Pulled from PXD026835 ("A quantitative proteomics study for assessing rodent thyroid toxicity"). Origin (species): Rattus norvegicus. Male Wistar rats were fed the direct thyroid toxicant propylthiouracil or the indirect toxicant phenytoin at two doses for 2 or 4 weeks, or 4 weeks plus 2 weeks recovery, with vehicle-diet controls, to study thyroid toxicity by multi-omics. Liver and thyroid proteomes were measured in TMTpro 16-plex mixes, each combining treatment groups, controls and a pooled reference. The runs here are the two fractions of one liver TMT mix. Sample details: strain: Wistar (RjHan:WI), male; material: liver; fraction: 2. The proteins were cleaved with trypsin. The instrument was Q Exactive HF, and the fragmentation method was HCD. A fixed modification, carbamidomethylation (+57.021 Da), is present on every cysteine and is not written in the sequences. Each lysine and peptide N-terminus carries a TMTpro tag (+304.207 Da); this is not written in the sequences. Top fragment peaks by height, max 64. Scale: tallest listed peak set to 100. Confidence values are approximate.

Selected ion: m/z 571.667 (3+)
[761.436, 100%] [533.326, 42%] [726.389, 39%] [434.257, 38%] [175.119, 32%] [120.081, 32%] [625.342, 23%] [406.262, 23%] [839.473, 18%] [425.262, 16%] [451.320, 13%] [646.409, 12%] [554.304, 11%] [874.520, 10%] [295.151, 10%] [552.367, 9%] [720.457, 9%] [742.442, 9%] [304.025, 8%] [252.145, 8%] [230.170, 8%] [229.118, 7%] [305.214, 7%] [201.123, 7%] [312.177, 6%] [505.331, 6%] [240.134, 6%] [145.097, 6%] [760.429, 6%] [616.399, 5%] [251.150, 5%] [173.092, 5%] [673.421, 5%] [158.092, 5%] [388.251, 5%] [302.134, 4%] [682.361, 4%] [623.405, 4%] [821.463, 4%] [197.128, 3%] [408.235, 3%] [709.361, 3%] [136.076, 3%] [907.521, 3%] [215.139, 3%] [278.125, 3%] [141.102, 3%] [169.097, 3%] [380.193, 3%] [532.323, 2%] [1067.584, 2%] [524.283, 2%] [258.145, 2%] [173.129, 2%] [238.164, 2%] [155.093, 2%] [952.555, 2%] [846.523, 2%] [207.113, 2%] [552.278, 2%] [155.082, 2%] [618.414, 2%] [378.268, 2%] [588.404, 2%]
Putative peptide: EVLDILTAELHR [0.99]
PTMs: only the fixed ones
Chemical formula: C70[13C]7H130N18[15N]2O23
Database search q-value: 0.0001
Protein: 2-Hydroxyacid oxidase 2 (Hao2, Q07523)
Position in protein: 319-330
Stretches of unproven order: none
Ion assignments: 175.12 is y1, 312.18 is y2, 425.26 is y3, 554.30 is y4, 625.34 is y5, 726.39 is y6, 839.47 is y7, 952.56 is y8, 1067.58 is y9, 434.26 is b1, 533.33 is b2, 646.41 is b3, 761.44 is b4, 874.52 is b5, 158.09 is y1-17, 295.15 is y2-17, 408.24 is y3-17, 709.36 is y6-17, 821.46 is y7-18, 406.26 is a1, 505.33 is a2, 618.41 is a3, 846.52 is a5, 145.10 is int(TA-28), 155.08 is int(TA-18), 173.09 is int(TA), 197.13 is int(LT-18), 201.12 is int(LD-28), 215.14 is int(LT), 229.12 is int(LD), 251.15 is int(LH), 302.13 is int(TAE), 380.19 is int(ELH), 305.21 is cleaved tag